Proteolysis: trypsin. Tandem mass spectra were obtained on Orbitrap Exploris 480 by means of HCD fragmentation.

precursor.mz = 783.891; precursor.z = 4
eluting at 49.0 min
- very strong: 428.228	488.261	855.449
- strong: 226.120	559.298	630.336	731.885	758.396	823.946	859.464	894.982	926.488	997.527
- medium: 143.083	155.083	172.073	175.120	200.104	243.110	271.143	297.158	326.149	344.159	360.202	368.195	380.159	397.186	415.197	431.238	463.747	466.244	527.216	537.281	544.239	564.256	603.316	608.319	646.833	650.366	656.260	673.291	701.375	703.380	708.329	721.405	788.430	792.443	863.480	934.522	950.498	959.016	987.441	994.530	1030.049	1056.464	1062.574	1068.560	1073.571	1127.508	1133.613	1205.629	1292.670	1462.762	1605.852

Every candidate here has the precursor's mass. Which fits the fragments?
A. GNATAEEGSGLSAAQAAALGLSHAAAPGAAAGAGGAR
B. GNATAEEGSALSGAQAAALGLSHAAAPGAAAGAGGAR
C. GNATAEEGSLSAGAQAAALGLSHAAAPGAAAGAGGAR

Chosen: A (GNATAEEGSGLSAAQAAALGLSHAAAPGAAAGAGGAR). b and y ions that find a matching peak: 35 for A, 33 for B and 33 for C.

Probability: 99%
Peak assignments: 175.120 [y1], 360.202 [y4], 431.238 [y5], 488.261 [y6], 559.298 [y7], 630.336 [y8], 701.375 [y9], 758.396 [y10], 855.449 [y11], 428.228 [y11++], 926.488 [y12], 463.747 [y12++], 997.527 [y13], 1068.560 [y14], 1205.629 [y15], 603.316 [y15++], 646.833 [y16++], 703.380 [y17++], 1462.762 [y18], 731.885 [y18++], 788.430 [y19++], 823.946 [y20++], 859.464 [y21++], 894.982 [y22++], 959.016 [y23++], 994.530 [y24++], 1030.049 [y25++], 1073.571 [y26++], 172.073 [b2], 243.110 [b3], 344.159 [b4], 415.197 [b5], 544.239 [b6], 673.291 [b7], 987.441 [b11], 950.498 [y23-NH3++], 326.149 [b4-H2O], 397.186 [b5-H2O], 527.216 [b6-NH3], 656.260 [b7-NH3], 1056.464 [b12-H2O], 1127.508 [b13-H2O], 143.083 [int. AA], 155.083 [int. PG], 200.104 [int. AQ], 226.120 [int. APG], 271.143 [int. AAQ], 297.158 [int. AAPG], 368.195 [int. PGAAA]